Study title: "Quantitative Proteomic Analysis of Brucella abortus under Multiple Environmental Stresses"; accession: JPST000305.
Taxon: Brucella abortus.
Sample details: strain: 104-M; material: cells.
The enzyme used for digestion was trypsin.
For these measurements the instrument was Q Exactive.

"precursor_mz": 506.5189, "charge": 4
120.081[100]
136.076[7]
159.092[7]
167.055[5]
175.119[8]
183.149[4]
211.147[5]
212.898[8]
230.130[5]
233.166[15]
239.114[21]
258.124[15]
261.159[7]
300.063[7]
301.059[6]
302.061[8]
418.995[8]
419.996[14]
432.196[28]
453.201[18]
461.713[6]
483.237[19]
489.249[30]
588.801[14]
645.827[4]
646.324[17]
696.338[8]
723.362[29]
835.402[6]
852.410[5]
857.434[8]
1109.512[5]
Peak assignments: 120.08 imm F; 489.25 y4+; 723.36 y6+; 258.12 int AW; 261.16 y2+; 159.09 imm W; 230.13 int AW-CO; 211.15 int PI; 1109.51 y9+; 852.41 y7+; 183.15 int PI-CO
Proposed sequence: SKEPIVFLAWEPHPMNK
Assignment confidence: strong, 90%
Modified residues: none; Precursor error: +3.4 ppm; Measured neutral mass: 2022.046 Da